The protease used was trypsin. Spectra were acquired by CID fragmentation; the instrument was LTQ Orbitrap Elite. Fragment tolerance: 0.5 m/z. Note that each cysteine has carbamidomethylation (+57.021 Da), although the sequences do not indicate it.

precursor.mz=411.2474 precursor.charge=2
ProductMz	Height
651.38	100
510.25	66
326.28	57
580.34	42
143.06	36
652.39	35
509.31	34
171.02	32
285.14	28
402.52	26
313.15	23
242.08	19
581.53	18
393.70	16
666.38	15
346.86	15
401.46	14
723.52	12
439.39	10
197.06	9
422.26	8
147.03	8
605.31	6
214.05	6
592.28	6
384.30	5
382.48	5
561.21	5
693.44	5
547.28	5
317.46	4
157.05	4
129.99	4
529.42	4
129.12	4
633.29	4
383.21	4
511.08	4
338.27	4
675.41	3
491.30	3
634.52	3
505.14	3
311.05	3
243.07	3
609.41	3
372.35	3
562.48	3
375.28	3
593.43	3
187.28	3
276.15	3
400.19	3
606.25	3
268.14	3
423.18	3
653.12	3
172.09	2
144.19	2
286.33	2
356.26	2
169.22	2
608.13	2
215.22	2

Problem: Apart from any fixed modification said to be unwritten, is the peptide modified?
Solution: No.

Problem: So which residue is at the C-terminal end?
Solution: Lysine [K].

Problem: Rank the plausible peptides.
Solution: GLAASFKK
Reliability: very high

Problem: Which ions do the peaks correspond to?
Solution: 129.12: y1-H2O; 143.06: a2; 147.03: y1; 171.02: b2; 214.05: a3; 242.08: b3; 285.14: a4; 313.15: b4; 326.28: y6++; 400.19: b5; 402.52: p-H2O++; 422.26: y3; 423.18: y3 M+1; 491.30: y4-H2O; 509.31: y4; 547.28: b6; 580.34: y5; 581.53: y5 M+1; 651.38: y6; 652.39: y6 M+1; 675.41: b7

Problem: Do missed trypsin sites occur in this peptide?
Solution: The peptide has 1, after K7.